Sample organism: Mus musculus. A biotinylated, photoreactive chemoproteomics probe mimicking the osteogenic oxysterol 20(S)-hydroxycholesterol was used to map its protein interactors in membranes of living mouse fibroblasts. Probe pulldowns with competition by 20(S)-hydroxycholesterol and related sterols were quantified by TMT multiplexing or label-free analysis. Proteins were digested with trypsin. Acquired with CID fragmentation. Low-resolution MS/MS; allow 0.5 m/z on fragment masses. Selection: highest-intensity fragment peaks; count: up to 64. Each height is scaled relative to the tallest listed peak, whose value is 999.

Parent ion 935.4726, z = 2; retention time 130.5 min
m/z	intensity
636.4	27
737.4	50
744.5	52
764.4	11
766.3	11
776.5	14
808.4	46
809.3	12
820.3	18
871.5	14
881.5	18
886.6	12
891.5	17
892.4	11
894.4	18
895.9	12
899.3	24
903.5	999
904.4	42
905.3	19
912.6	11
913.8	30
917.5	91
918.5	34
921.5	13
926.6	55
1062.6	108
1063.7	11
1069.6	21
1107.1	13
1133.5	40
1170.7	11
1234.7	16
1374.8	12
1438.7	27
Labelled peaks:
808.4 y8
1133.5 y11
636.4 b4
737.4 b5
1062.6 b8
926.6 precursor-18^2
809.3 y8 iso1
1063.7 b8 iso1
Proposed peptide: [TMT6plex]-AMGFTPLDM[Oxidation]GSLASAR (90%)
PTMs: a TMT 6/10/11-plex tag on the N-terminus and oxidation on M9
Chemical formula: C77[13C]4H133N20[15N]O25S2
Theoretical neutral mass: 1868.9327 Da
Share of listed intensity explained: 18%
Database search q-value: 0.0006
Neutral mass: 1868.931 Da